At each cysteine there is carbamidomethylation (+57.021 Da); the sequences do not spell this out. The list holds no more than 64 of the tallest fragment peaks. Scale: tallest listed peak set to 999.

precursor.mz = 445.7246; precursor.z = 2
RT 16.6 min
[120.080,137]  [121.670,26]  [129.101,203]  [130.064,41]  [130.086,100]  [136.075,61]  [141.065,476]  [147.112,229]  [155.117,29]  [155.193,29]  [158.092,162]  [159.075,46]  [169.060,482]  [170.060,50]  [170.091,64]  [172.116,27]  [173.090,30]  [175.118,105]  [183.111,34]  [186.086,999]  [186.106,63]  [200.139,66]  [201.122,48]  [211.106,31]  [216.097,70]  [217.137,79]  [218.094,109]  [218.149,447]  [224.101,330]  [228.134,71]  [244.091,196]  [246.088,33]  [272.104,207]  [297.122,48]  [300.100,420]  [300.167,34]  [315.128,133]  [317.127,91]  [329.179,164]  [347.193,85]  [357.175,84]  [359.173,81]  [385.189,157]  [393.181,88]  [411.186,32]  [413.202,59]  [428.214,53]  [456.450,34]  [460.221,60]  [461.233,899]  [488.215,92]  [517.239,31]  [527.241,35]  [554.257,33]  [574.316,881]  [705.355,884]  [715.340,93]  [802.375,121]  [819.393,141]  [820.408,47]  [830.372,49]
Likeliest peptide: ANMLNEAK 99%
PTMs: none
Calculated mass: 889.4328 Da
Precursor mass error: +2.1 ppm
Share of listed intensity explained: 73%
Bonds covered: 7 of 7
Protein match: RNA polymerase-associated protein CTR9 (ctr-9, Q03560)
Marked peaks: {"y1+": 147.112, "y2+": 218.149, "y3+": 347.193, "y4+": 461.233, "y5+": 574.316, "y6+": 705.355, "y7+": 819.393, "b2+": 186.086, "b3+": 317.127, "y1-H2O+": 129.101, "y1-NH3+": 130.086, "y2-H2O+": 200.139, "y2-NH3+": 201.122, "y3-H2O+": 329.179, "y7-NH3+": 802.375, "b2-NH3+": 169.060, "b3-NH3+": 300.100, "a2+": 158.092, "internal NE-CO": 216.097, "internal NM-CO": 218.094, "internal LN": 228.134, "internal NE": 244.091, "internal NM": 246.088, "internal NEA": 315.128, "internal LNE": 357.175, "internal NML": 359.173, "internal LNEA": 428.214, "internal MLNE": 488.215}

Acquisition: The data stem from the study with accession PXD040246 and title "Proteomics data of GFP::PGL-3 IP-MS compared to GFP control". Organism(s): Caenorhabditis elegans. Recorded for this sample: material: embryos; treatment: heat stress (26 °C); extract: GFP-Trap immunoprecipitation. The proteins had been digested by trypsin. MS/MS on Orbitrap Exploris 480, fragmentation by HCD.